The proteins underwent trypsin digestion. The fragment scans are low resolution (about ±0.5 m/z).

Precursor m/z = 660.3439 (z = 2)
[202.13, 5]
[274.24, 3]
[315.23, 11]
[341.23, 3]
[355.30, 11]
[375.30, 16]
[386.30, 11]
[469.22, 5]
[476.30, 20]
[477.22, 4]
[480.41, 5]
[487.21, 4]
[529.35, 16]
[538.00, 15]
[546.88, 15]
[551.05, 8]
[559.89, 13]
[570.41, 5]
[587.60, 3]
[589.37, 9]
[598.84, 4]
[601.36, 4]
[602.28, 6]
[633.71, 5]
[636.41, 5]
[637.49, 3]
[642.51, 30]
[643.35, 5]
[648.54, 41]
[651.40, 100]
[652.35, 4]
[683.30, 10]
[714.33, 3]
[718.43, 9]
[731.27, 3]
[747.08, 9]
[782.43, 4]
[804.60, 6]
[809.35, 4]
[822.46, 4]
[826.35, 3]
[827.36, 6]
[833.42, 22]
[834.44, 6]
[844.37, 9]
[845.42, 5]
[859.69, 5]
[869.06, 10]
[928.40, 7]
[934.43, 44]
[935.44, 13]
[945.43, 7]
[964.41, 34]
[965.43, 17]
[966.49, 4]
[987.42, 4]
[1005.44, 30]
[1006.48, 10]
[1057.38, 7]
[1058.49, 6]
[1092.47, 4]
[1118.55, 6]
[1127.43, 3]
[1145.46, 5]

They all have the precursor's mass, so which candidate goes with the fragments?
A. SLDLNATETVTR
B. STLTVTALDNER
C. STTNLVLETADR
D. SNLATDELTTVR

Answer: D
The number of matched b and y ions is 6 for A, 1 for B, 1 for C and 19 for D.

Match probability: 99%
Identified fragments:
m/z 274.24: y2 +VR
m/z 375.30: y3 +T
m/z 476.30: y4 +T
m/z 589.37: y5 +L
m/z 718.43: y6 +E
m/z 833.42: y7 +D
m/z 934.43: y8 +T
m/z 1005.44: y9 +A
m/z 1118.55: y10 +L
m/z 559.89: y10^2+
m/z 202.13: b2 +SN
m/z 315.23: b3 +L
m/z 386.30: b4 +A
m/z 487.21: b5 +T
m/z 602.28: b6 +D
m/z 731.27: b7 +E
m/z 844.37: b8 +L
m/z 945.43: b9 +T
m/z 1145.46: b11 +TV
m/z 987.42: y9-H2O
m/z 551.05: y10-H2O^2+
m/z 469.22: b5-H2O
m/z 714.33: b7-NH3
m/z 826.35: b8-H2O
m/z 827.36: b8-NH3
m/z 928.40: b9-NH3
m/z 651.40: p-H2O^2+
m/z 477.22: y4 isotope
m/z 834.44: y7 isotope
m/z 845.42: b8 isotope
m/z 935.44: y8 isotope
m/z 1006.48: y9 isotope